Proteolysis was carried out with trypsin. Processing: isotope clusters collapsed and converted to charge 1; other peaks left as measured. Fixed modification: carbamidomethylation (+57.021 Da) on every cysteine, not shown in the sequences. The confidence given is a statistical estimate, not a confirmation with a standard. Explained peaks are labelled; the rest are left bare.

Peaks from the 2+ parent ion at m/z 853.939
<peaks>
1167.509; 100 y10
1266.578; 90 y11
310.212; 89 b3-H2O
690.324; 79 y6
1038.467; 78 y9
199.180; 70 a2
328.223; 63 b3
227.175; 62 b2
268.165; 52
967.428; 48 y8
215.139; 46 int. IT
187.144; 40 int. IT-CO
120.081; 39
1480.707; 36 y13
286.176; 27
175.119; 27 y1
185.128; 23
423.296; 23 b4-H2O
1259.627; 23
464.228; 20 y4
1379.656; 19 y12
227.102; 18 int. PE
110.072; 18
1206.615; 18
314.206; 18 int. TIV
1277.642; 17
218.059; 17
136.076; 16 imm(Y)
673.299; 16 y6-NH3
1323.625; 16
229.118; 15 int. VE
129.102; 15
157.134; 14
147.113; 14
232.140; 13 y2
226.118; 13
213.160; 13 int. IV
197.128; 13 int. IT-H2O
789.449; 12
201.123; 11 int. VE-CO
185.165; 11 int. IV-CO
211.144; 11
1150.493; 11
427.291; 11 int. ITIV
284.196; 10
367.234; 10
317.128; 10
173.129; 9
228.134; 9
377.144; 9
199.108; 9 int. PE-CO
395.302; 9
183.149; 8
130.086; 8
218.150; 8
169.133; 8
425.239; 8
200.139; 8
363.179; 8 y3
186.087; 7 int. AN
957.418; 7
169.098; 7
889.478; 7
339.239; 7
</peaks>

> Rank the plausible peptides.
IITIVEANYPETMGR
Conf.: near certain